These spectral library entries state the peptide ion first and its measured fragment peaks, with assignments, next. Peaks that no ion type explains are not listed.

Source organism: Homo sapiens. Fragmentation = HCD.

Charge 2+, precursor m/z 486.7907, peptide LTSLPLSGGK
<peaks>
129.103 [5] = y1-H2O
147.113 [2] = y1
173.129 [6] = int(SL-CO)
183.149 [4] = int(LP-CO)
187.144 [33] = a2
197.129 [11] = b2-H2O
201.124 [2] = int(SL)
204.135 [3] = y2
211.144 [4] = int(LP)
215.139 [17] = b2
261.156 [9] = y3
279.666 [9] = y6++
284.161 [21] = b3-H2O
298.176 [7] = int(SLP)
302.171 [4] = b3
330.176 [2] = y4-H2O
348.188 [24] = y4
355.197 [1] = int(PLSG)
397.244 [2] = b4-H2O
461.271 [5] = y5
540.314 [7] = y6-H2O
558.325 [100] = y6
671.410 [11] = y7
740.429 [3] = y8-H2O
758.441 [64] = y8
859.490 [21] = y9
</peaks>
Reliability: 99%

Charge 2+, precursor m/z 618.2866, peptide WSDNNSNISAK
<peaks>
129.103 [17] = y1-H2O
130.087 [8] = y1-NH3
147.114 [21] = y1
159.093 [100] = imm(W)
201.125 [5] = y2-NH3
218.151 [13] = y2
246.125 [7] = a2
274.120 [9] = b2
305.184 [36] = y3
418.268 [10] = y4
532.312 [10] = y5
733.387 [11] = y7
847.430 [14] = y8
962.459 [30] = y9
1032.466 [7] = y10-NH3
1049.491 [47] = y10
</peaks>
Reliability: 99%

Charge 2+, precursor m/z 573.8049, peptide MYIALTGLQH
<peaks>
110.072 [11] = imm(H)
136.076 [18] = imm(Y)
156.078 [24] = y1
157.134 [5] = int(IA-CO)
185.129 [7] = int(IA)
266.126 [8] = y2-H2O
267.117 [100] = a2
272.161 [3] = int(LTG)
284.136 [6] = y2
295.113 [43] = b2
348.193 [2] = int(YIA)
397.220 [3] = y3
400.219 [6] = int(TGLQ)
408.197 [10] = b3
454.244 [14] = y4
555.291 [20] = y5
668.381 [15] = y6
675.362 [5] = b6-H2O
739.414 [19] = y7
852.500 [10] = y8
</peaks>
Reliability: 99%

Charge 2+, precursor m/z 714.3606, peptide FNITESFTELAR
<peaks>
120.081 [68] = imm(F)
175.119 [9] = y1
187.144 [2] = int(IT-CO)
197.128 [3] = int(IT-H2O)
200.139 [6] = int(NI-CO)
213.087 [3] = int(TE-H2O)
215.139 [4] = int(IT)
228.134 [3] = int(NI)
231.096 [3] = int(TE)
234.124 [7] = a2
245.092 [23] = b2-NH3
246.156 [5] = y2
262.118 [100] = b2
359.239 [10] = y3
375.202 [5] = b3
458.239 [3] = b4-H2O
459.223 [6] = b4-NH3
476.249 [2] = b4
488.282 [6] = y4
589.331 [15] = y5
736.397 [17] = y6
823.430 [42] = y7
934.461 [10] = y8-H2O
952.475 [39] = y8
1035.511 [5] = y9-H2O
1053.521 [62] = y9
1166.605 [18] = y10
</peaks>
Reliability: 99%